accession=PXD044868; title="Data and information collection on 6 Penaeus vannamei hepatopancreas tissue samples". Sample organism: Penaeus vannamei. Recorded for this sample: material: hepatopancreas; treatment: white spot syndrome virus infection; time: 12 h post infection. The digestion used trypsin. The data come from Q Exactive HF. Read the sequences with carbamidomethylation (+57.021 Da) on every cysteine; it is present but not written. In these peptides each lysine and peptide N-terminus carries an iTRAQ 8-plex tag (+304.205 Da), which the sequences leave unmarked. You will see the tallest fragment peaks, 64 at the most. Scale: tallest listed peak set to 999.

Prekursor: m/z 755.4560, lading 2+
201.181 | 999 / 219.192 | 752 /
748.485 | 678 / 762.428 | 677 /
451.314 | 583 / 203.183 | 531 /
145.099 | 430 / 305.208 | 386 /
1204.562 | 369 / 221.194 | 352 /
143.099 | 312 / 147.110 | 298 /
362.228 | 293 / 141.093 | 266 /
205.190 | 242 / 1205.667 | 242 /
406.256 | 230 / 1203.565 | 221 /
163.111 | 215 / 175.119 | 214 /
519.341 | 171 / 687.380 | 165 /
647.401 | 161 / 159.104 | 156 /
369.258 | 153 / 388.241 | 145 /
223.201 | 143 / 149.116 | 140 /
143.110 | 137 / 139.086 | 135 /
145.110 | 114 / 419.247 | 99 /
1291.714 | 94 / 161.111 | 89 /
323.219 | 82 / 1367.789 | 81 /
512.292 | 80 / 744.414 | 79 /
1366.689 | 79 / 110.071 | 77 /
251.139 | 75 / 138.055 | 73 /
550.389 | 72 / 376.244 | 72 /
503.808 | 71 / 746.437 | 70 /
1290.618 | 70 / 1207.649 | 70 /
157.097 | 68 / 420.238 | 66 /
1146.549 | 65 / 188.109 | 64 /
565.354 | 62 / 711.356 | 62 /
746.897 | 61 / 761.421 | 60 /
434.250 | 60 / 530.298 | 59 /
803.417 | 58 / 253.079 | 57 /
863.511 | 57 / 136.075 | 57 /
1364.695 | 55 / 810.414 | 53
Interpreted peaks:
* 451.31 = y1
* 550.39 = y2
* 748.49 = y4
* 863.51 = y5
* 406.26 = b1
* 519.34 = b2
* 647.40 = b3
* 762.43 = b4
* 744.41 = b4-H2O
Best match: TLQDPTVK, 99%
Mods: only the fixed ones
Precursor error: -3.3 ppm
Matched intensity: 22%
Cleavages seen: 6 of 7
Protein: NADH-cytochrome b5 reductase (C7M84_007951, A0A3R7M6V6)
Order not fixed by the main ion series: P5-T6